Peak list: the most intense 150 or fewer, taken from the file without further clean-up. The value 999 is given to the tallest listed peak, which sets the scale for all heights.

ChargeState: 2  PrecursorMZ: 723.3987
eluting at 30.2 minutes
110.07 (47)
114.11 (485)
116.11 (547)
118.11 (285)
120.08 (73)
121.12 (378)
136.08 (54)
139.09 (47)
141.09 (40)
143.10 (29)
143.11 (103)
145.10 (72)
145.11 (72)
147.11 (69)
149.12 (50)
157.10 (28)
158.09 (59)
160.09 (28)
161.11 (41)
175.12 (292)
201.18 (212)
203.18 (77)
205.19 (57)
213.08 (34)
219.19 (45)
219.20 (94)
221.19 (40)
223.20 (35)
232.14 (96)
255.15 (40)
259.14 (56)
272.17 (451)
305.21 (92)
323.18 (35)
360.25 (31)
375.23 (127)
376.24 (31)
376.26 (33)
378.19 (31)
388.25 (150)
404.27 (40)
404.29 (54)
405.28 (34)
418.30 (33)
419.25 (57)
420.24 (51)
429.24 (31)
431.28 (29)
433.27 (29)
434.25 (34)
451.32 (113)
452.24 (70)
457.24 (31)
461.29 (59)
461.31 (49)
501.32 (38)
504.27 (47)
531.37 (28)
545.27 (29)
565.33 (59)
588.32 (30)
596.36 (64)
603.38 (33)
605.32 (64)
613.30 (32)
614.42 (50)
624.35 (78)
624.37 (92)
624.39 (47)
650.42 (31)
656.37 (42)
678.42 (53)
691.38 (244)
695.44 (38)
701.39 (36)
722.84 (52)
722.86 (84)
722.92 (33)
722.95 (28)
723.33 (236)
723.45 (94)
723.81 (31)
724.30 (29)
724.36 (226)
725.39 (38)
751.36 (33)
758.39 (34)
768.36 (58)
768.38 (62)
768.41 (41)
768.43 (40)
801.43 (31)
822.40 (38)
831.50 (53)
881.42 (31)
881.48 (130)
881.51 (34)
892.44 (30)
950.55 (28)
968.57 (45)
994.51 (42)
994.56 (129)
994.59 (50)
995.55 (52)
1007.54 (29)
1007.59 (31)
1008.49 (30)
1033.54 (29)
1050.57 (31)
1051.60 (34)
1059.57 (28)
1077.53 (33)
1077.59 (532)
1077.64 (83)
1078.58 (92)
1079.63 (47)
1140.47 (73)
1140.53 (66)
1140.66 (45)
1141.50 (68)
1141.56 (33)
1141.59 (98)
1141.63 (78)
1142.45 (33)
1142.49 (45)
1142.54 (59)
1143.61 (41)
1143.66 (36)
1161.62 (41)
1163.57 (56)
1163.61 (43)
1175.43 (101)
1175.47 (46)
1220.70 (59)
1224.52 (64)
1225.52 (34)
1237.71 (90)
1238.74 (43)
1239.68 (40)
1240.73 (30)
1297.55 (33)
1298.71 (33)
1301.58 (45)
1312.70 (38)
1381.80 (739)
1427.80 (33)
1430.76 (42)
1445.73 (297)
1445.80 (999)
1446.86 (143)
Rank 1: [iTRAQ8plex]-M[Oxidation]LLYTEVTR (confidence 0.90)
PTMs: an iTRAQ 8-plex tag on the N-terminus and oxidation on M1
Molecular formula: C57[13C]7H108N15[15N]O19S
Precursor mass error: -5.1 ppm
Bond coverage: 7 of 8
Organism: Felis catus
Stretches of unproven order: V7-T8
Peaks accounted for: 114.11 -> tag reporter, 116.11 -> tag reporter, 118.11 -> tag reporter, 121.12 -> tag reporter, 136.08 -> immonium Y, 158.09 -> y1-NH3, 175.12 -> y1, 259.14 -> y2-NH3, 305.21 -> tag ion, 375.23 -> y3, 376.24 -> y3+i, 452.24 -> b1, 504.27 -> y4, 565.33 -> b2, 605.32 -> y5, 614.42 -> b3-CH4SO, 650.42 -> a3, 678.42 -> b3, 751.36 -> y6-NH3, 768.38 -> y6, 881.48 -> y7, 994.56 -> y8, 1445.80 -> precursor

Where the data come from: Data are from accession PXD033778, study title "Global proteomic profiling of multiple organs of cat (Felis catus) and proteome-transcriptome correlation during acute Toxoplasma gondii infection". Sample species: Felis catus. Conditions of this sample: time: 7 days post-infection. For digestion, trypsin was used. MS instrument: TripleTOF 5600.